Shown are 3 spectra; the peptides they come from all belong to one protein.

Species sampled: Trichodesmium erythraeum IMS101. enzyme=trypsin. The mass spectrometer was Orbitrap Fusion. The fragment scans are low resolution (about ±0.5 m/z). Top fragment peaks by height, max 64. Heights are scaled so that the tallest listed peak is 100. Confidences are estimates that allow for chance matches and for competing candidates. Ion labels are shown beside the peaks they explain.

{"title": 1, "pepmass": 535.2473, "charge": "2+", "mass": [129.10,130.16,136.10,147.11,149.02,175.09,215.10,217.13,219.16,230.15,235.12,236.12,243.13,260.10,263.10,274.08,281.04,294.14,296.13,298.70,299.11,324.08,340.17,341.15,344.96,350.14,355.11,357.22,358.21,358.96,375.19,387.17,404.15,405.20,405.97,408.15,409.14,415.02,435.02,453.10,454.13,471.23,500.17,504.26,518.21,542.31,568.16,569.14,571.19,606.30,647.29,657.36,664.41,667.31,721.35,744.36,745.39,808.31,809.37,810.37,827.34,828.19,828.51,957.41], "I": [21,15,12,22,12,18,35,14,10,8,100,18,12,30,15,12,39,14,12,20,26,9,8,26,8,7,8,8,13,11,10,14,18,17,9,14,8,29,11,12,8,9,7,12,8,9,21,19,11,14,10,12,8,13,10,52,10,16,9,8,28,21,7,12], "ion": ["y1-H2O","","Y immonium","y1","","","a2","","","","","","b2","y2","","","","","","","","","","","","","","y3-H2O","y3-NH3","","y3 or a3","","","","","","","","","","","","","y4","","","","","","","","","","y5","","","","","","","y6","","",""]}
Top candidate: LEC(cam)YEDLK
Est. probability: 0.99

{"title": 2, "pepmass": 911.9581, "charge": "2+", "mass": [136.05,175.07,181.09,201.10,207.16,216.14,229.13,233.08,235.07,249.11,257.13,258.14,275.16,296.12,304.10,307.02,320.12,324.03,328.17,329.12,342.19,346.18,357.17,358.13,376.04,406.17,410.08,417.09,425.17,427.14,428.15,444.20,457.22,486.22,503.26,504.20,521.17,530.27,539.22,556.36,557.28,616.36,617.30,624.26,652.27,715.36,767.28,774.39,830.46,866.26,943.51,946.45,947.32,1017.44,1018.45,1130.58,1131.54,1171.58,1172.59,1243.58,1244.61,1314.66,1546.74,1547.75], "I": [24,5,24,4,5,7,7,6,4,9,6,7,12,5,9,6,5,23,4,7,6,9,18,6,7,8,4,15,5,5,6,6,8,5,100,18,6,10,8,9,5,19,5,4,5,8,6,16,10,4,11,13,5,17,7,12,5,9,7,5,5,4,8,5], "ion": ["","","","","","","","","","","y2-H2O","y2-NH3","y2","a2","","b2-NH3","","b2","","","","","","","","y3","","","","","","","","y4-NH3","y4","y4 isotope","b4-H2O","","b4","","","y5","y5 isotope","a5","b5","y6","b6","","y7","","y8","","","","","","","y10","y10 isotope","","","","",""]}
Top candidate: YC(cam)SQIDILDVLPMQK
Est. probability: 0.99

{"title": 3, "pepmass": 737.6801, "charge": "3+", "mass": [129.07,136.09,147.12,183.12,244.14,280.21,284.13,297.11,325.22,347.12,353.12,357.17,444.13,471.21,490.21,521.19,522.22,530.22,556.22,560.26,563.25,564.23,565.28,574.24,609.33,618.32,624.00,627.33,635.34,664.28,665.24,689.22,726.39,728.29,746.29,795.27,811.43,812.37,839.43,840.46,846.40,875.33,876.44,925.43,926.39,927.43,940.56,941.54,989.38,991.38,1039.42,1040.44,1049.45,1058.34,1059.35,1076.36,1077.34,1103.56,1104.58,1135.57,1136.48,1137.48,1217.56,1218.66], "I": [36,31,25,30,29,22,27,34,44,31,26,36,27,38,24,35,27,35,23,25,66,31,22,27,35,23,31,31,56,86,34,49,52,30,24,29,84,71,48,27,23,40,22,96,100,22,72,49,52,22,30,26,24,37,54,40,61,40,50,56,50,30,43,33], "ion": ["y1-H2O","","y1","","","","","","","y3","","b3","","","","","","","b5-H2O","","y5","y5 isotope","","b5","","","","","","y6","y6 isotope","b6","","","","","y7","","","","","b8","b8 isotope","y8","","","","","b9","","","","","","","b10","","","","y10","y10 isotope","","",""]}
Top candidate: KVEGC(cam)DEGNSPLNFTSETVK
Est. probability: 0.98

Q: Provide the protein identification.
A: Probable 2-phosphosulfolactate phosphatase (comB, Q116L2).

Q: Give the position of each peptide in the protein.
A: KVEGCDEGNSPLNFTSETVK (75-94), LECYEDLK (214-221), YCSQIDILDVLPMQK (222-236).

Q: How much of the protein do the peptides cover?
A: Covered: 43 of 242 residues = 18%.